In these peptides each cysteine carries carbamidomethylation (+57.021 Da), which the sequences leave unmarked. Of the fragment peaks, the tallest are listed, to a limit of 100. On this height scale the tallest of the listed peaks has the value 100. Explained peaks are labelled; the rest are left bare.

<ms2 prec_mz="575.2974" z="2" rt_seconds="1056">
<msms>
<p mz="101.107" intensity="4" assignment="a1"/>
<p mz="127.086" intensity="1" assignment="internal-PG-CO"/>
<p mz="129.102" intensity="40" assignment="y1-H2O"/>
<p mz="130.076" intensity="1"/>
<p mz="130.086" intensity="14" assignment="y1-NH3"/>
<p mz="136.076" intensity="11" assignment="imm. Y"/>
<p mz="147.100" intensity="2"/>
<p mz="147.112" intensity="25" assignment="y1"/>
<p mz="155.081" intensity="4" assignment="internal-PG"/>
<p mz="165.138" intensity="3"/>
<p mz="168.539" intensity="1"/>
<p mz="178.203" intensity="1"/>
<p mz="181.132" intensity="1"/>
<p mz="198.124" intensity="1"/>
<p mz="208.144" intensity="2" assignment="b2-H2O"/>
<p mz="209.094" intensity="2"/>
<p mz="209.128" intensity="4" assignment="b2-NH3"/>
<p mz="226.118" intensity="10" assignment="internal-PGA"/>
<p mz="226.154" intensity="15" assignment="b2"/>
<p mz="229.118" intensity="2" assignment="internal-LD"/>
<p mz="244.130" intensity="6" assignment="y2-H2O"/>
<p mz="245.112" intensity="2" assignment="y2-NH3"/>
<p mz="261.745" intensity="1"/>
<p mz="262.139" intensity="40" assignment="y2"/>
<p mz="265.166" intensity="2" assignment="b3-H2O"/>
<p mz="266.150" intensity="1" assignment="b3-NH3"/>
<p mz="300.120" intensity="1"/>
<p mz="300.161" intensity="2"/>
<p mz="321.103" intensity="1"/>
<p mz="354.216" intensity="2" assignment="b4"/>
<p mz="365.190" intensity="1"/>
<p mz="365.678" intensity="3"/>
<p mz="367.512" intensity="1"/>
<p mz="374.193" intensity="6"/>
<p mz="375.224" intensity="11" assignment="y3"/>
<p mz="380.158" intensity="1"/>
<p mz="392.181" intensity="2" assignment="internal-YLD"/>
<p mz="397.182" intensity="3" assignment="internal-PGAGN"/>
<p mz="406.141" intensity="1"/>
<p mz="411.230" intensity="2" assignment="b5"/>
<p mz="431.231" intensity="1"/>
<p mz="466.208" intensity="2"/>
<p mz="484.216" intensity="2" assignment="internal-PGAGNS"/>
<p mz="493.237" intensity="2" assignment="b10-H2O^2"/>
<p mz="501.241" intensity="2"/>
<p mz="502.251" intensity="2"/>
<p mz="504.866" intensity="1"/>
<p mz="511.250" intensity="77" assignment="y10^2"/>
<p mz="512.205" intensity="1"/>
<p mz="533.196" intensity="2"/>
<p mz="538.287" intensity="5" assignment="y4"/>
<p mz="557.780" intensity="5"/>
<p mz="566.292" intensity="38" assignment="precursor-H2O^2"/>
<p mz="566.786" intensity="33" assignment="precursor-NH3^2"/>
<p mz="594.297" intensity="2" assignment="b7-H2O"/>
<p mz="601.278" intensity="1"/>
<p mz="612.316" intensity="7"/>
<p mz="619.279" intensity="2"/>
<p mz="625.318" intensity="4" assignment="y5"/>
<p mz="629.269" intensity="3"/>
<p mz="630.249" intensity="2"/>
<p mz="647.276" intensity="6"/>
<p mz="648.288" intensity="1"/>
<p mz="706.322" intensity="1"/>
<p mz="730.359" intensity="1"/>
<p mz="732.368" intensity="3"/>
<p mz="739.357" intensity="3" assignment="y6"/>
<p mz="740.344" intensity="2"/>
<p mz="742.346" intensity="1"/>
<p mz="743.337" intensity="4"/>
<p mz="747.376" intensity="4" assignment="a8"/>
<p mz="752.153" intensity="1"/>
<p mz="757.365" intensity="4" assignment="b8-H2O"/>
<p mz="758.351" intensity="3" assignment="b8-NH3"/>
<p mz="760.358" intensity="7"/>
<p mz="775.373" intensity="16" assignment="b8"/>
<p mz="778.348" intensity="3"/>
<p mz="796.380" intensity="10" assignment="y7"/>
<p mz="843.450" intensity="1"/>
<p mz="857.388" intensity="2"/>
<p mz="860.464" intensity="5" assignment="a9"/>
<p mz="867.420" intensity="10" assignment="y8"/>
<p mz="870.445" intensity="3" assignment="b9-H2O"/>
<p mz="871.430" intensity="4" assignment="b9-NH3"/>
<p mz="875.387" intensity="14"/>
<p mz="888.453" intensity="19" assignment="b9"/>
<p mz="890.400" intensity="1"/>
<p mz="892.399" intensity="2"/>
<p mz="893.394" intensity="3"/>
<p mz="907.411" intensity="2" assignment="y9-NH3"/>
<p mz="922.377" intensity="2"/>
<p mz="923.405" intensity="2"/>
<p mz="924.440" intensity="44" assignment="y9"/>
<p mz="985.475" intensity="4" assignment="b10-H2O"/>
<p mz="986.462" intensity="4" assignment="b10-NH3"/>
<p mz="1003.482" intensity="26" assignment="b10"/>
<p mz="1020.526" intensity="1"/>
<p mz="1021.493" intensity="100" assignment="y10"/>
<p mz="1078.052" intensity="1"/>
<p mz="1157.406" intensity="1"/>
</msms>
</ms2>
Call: KPGAGNSYLDK (confidence 0.99)
Formula: C50H80N14O17; Monoisotopic mass: 1148.5826 Da; Precursor error: -2.0 ppm; Explained intensity: 83%; Bonds covered: 10 of 10; Neutral mass: 1148.580 Da; Residues the ladder does not order: none

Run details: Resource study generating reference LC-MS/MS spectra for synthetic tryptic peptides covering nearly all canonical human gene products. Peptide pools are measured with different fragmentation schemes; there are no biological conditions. Conditions of this sample: run type: standard. Note that fragmentation was by HCD. The sample consists of synthetic peptides.